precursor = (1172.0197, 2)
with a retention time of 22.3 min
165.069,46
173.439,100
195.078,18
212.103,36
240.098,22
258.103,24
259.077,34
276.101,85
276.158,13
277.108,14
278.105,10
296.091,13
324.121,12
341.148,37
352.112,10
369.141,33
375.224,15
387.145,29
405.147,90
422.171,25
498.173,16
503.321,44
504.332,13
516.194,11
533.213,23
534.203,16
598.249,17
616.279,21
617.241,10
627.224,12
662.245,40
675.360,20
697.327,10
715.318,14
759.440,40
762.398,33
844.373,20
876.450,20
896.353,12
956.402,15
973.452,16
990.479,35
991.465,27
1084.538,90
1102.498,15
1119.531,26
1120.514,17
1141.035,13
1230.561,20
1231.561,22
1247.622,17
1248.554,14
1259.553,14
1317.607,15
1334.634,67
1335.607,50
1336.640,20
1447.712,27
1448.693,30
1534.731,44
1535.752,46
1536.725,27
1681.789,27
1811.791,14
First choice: M[+15.9949]QEQEFSLSQENNSGDKVEK, very high, 99%
PTMs: oxidation on M1 | Elemental formula: C95H151N27O40S | Mass error: -3.6 ppm | Share of listed intensity explained: 46% | From protein: Uncharacterized protein (HMPREF0397_0003, D5R9W8) | Organism: Fusobacterium nucleatum | Precursor neutral mass: 2342.025 Da | Residues the ladder does not order: M1-Q2, Q4-E5, S9-Q10, G15-D16, E19-K20
Peak assignments: {"b2-CH4SO": 212.103, "b2-NH3": 259.077, "b2": 276.101, "y2": 276.158, "b3-CH4SO": 341.148, "y3": 375.224, "b3": 405.147, "y4": 503.321, "b5-CH4SO": 598.249, "b5": 662.245, "y6": 675.360, "y7": 762.398, "y8": 876.450, "b7": 896.353, "y9-NH3": 973.452, "y9": 990.479, "y10-NH3": 1102.498, "y10": 1119.531, "y11-NH3": 1230.561, "y11-NH3 M+1": 1231.561, "y12-NH3": 1317.607, "y12": 1334.634, "y13": 1447.712, "y14": 1534.731, "y15": 1681.789}

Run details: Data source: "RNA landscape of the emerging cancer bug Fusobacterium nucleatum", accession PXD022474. Sample: Fusobacterium nucleatum subsp. nucleatum ATCC 23726. Experimental condition: strain: ATCC 23726. Enzyme: trypsin. Fragmentation: HCD; instrument: Orbitrap Fusion.